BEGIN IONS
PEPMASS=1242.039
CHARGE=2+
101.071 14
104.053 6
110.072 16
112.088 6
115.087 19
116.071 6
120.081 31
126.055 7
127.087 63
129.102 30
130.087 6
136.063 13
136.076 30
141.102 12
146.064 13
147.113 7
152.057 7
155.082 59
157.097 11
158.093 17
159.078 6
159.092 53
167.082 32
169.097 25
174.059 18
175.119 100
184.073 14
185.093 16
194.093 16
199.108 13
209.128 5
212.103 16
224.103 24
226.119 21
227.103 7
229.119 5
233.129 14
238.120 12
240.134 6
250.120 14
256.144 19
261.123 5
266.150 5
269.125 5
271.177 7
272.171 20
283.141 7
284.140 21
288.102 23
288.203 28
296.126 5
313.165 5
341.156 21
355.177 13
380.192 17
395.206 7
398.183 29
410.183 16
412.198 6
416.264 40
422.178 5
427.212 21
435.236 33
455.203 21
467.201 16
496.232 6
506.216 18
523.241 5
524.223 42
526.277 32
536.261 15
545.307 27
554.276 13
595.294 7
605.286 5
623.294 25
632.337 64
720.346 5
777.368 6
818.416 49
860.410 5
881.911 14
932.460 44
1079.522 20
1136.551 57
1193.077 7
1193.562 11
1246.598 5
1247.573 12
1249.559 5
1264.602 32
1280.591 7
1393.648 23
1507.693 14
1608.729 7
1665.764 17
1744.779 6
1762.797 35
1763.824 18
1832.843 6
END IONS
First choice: GPWGGVS[+79.9663]PGTNEQGFNWSEQLR, probability 0.99
Mods: phosphorylation on S7
Elemental formula: C106H152N31O37P
Explained intensity: 61%
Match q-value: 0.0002
Taxon: Neurospora crassa
Stretches of unproven order: G1-P2
Matched peaks: 101.07 imm. Q, 112.09 imm. R-NH3, 120.08 imm. F, 127.09 a2, 129.10 internal-GV-CO, 155.08 b2, 157.10 internal-GV, 158.09 y1-NH3, 159.08 internal-GT, 159.09 imm. W, 175.12 y1, 256.14 internal-PW-CO, 271.18 y2-NH3, 284.14 internal-PW, 288.20 y2, 313.17 a3, 341.16 b3, 398.18 b4, 416.26 y3, 427.21 a5, 455.20 b5, 526.28 a6, 536.26 b6-H2O, 545.31 y4, 554.28 b6, 623.29 b7-H3PO4, 632.34 y5, 720.35 b8-H3PO4, 777.37 b9-H3PO4, 818.42 y6, 881.91 y15++, 932.46 y7, 1079.52 y8, 1136.55 y9, 1246.60 y10-H2O, 1247.57 y10-NH3, 1249.56 b13-H3PO4, 1264.60 y10, 1393.65 y11, 1507.69 y12, 1608.73 y13, 1665.76 y14, 1762.80 y15

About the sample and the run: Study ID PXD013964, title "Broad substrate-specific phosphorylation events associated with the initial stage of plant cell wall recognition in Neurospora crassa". Species of origin: Neurospora crassa. Digestion: trypsin. For these measurements the instrument was Q Exactive.